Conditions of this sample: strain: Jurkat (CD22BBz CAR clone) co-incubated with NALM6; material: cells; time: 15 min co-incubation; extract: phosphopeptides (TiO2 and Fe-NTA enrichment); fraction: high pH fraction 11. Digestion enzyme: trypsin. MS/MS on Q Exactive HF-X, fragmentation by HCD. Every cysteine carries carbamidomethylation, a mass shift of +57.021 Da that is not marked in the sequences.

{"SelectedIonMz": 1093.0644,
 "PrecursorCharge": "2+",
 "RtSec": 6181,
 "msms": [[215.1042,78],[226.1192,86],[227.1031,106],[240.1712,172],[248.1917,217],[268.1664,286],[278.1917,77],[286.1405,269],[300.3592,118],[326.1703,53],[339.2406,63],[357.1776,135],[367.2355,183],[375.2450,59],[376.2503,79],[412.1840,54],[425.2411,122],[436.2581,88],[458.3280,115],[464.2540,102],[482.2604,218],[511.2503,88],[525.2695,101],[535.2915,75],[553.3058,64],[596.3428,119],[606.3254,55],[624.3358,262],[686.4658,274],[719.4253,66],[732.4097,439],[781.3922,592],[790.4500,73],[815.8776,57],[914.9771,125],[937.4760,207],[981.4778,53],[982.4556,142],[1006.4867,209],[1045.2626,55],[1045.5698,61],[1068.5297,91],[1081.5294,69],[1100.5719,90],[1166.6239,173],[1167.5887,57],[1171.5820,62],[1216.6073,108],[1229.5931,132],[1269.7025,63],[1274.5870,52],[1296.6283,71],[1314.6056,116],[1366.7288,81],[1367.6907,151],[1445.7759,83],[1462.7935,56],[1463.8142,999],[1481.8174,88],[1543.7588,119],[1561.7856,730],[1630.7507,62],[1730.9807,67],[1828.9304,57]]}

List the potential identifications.
1. VDAAPGIPPAVESIQDS[Phospho]PLPK[Label:2H(4)] 0.90
2. VDAAPGIPPAVES[Phospho]IQDSPLPK[Label:2H(4)] 0.05
The doubt is over which residue is modified.

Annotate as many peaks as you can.
215.1042,b2
226.1192,int(APG)
248.1917,y2
268.1664,int(PGI)
286.1405,b3
357.1776,b4
458.3280,y4
511.2503,b6
596.3428,a7
606.3254,b7-H2O
624.3358,b7
732.4097,y14-H3PO4 2+
781.3922,y14 2+
914.9771,y17 2+
1068.5297,y9
1269.7025,y12-H3PO4
1296.6283,y11
1367.6907,y12
1445.7759,b15
1463.8142,y14-H3PO4
1543.7588,b16-NH3
1561.7856,y14
1730.9807,y17-H3PO4
1828.9304,y17